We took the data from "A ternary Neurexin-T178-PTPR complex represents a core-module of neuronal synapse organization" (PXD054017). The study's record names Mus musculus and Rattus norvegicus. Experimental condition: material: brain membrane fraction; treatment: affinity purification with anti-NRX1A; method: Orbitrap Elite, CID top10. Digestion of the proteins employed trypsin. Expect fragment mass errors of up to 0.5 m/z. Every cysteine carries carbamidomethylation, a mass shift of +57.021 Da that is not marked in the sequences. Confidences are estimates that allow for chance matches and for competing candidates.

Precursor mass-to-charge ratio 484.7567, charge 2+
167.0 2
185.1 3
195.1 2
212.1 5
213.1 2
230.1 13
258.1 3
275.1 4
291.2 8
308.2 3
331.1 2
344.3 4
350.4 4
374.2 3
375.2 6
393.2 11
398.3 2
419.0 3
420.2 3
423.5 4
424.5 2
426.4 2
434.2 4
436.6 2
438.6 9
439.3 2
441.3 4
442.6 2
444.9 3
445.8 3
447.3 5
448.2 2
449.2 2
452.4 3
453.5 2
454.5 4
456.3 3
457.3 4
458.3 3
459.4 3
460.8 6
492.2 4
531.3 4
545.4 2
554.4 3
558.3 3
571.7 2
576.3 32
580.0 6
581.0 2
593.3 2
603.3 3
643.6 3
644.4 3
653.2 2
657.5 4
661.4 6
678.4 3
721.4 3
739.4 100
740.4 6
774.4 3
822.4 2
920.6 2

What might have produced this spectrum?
{"TKYVGEGSK": "99%"}

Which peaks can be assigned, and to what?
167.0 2 n/a
185.1 3 n/a
195.1 2 n/a
212.1 5 b2-H2O+
213.1 2 n/a
230.1 13 b2+
258.1 3 n/a
275.1 4 n/a
291.2 8 y3+
308.2 3 n/a
331.1 2 n/a
344.3 4 n/a
350.4 4 n/a
374.2 3 n/a
375.2 6 b3-H2O+
393.2 11 b3+
398.3 2 n/a
419.0 3 n/a
420.2 3 n/a
423.5 4 n/a
424.5 2 n/a
426.4 2 n/a
434.2 4 n/a
436.6 2 n/a
438.6 9 n/a
439.3 2 n/a
441.3 4 n/a
442.6 2 n/a
444.9 3 n/a
445.8 3 n/a
447.3 5 n/a
448.2 2 n/a
449.2 2 n/a
452.4 3 n/a
453.5 2 n/a
454.5 4 n/a
456.3 3 n/a
457.3 4 n/a
458.3 3 n/a
459.4 3 n/a
460.8 6 n/a
492.2 4 b4+
531.3 4 b5-H2O+
545.4 2 n/a
554.4 3 n/a
558.3 3 y6-H2O+
571.7 2 n/a
576.3 32 y6+
580.0 6 n/a
581.0 2 n/a
593.3 2 n/a
603.3 3 n/a
643.6 3 n/a
644.4 3 n/a
653.2 2 n/a
657.5 4 n/a
661.4 6 b6-NH3+
678.4 3 b6+
721.4 3 y7-H2O+
739.4 100 y7+
740.4 6 y7+ isotope
774.4 3 n/a
822.4 2 b8+
920.6 2 n/a

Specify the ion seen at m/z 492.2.
Peak at m/z 492.2, assigned b4+: the first 4 residues (TKYV), charge 1+.